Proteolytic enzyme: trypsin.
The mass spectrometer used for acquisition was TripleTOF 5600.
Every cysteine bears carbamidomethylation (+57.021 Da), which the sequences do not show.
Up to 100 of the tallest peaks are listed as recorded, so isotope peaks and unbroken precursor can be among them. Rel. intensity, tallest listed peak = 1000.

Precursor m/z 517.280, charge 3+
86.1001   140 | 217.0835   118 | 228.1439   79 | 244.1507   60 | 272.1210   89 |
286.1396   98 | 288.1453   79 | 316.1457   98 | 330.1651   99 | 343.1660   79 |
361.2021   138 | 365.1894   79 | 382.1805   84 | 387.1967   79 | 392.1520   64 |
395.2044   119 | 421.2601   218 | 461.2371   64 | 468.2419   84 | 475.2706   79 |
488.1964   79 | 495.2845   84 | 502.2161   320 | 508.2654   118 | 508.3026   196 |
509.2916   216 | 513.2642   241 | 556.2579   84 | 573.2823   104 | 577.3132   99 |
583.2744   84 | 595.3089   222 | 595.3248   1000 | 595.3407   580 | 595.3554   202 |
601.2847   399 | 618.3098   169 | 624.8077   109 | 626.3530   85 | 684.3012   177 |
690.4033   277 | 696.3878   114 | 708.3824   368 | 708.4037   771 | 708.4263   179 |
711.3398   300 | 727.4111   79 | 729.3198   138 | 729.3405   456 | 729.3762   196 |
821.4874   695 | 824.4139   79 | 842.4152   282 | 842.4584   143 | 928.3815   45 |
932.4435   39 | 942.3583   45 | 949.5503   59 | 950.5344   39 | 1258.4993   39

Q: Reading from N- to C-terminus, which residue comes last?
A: R, that is, arginine.

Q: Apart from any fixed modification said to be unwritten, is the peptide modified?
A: No reportable modification.

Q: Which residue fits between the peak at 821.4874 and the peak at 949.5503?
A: gap=128.0629; residue=glutamine (Q); residue mass=128.0586

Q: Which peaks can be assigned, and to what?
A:
y3 +FVR 421.2601
y5 +SS 595.3248
y6 +L 708.4037
y7 +I 821.4874
y8 +Q 949.5503
y8++ 475.2706
b2 +TD 217.0835
b3 +I 330.1651
b5 +GD 502.2161
b6 +V 601.2847
b7 +Q 729.3405
b8 +I 842.4152
y5-H2O 577.3132
y6-H2O 690.4033
b6-H2O 583.2744
b7-H2O 711.3398
b8-H2O 824.4139
internal DIG 286.1396

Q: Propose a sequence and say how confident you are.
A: TDIGDVQILSSFVR, probability 99%

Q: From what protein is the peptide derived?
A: Peroxisomal sarcosine oxidase (PIPOX, Q9P0Z9), residues 290 to 303.

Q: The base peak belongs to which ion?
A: The ion observed at m/z 595.3248 is y5. It represents the last 5 residues (SSFVR), charge 1+.